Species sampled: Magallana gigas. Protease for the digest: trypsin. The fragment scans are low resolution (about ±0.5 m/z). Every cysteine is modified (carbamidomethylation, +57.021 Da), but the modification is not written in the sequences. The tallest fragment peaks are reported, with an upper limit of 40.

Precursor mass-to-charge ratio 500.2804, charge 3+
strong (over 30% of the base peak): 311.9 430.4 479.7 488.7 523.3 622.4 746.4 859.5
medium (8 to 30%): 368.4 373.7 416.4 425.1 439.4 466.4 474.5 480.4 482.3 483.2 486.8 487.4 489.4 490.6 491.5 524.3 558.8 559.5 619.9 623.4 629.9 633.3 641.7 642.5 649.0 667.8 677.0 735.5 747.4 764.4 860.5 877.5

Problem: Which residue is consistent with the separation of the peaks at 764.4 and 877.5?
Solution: The difference is 113.1, which corresponds to leucine or isoleucine (L/I), residue mass 113.1.

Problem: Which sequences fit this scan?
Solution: ELDHGVLIVGYGVK
Probability: 99%

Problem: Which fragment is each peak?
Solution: 466.4 -> y(4); 523.3 -> y(5); 622.4 -> y(6); 311.9 -> y(6)++; 735.5 -> y(7); 368.4 -> y(7)++; 425.1 -> y(8)++; 474.5 -> y(9)++; 764.4 -> b(7); 877.5 -> b(8); 439.4 -> b(8)++; 488.7 -> b(9)++; 633.3 -> b(6)-H2O; 746.4 -> b(7)-H2O; 373.7 -> b(7)-H2O++; 859.5 -> b(8)-H2O; 430.4 -> b(8)-H2O++; 524.3 -> y(5) M+1; 623.4 -> y(6) M+1; 747.4 -> b(7)-H2O M+1; 860.5 -> b(8)-H2O M+1

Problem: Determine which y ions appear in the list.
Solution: y4, y5, y6, y7, y8 and y9.

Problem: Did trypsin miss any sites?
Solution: The peptide contains none.

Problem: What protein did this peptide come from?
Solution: Cathepsin F (A0A8W8HQB4), residues 691 to 704 (not unique: other genes encoding it, 8).